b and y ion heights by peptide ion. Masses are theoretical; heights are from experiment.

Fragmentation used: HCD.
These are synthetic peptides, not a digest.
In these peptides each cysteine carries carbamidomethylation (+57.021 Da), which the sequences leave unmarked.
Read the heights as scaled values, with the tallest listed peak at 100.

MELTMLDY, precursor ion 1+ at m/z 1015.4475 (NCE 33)
182.08 6 y1
261.09 100 b2
297.11 17 y2
374.17 53 b3
410.19 9 y3
475.22 57 b4
541.23 5 y4
606.26 20 b5
719.35 5 b6

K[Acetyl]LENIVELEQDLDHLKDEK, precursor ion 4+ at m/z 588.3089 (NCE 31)
147.11 16 y1
276.16 23 y2
284.20 16 b2
391.18 11 y3
413.24 6 b3
519.28 5 y4
527.28 45 b4
556.78 5 y9²⁺
620.81 15 y10²⁺
632.36 10 y5
640.37 100 b5
685.33 40 y11²⁺
735.37 12 b18³⁺
739.43 5 b6
741.88 42 y12²⁺
769.42 11 y6
806.40 81 y13²⁺
855.93 12 y14²⁺
868.48 5 b7
884.45 15 y7
997.53 5 y8
1112.56 11 y9

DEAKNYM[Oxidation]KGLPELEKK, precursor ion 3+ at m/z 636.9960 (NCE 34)
147.11 43 y1
245.08 81 b2
275.21 49 y2
316.11 11 b3
372.22 38 y6²⁺
404.25 13 y3
444.21 5 b4
517.33 22 y4
521.32 3 y9²⁺
527.24 12 b9²⁺
558.25 11 b5
583.78 6 b10²⁺
594.84 4 y10²⁺
646.38 11 y5
676.37 2 y11²⁺
696.83 3 b12²⁺
721.32 12 b6
733.39 9 y12²⁺
743.43 100 y6
753.37 3 b13²⁺
797.44 8 y13²⁺
817.89 2 b14²⁺
832.96 9 y14²⁺
856.51 7 y7
868.35 5 b7
913.54 26 y8
996.45 2 b8
1041.63 8 y9
1053.47 1 b9
1166.55 2 b10

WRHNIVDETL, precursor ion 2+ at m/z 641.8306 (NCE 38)
132.10 29 y1
233.15 45 y2
343.19 29 b2
354.19 43 b5²⁺
403.72 9 b6²⁺
461.24 43 b7²⁺
480.25 28 b3
576.29 4 y5
594.29 84 b4
707.37 53 b5
806.44 23 b6
921.47 100 b7
1050.51 22 b8

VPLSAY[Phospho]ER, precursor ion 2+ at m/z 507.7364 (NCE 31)
175.12 5 y1
197.13 17 b2
304.16 1 y2
310.21 2 b3
397.24 2 b4
409.68 2 y6²⁺
458.20 89 y7²⁺
547.19 6 y3
618.23 15 y4
705.26 100 y5
818.34 51 y6
915.40 16 y7

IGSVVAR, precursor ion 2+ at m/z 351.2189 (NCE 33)
171.11 12 b2
175.12 32 y1
246.16 6 y2
258.14 2 b3
345.22 21 y3
444.29 9 y4
531.32 25 y5
588.35 100 y6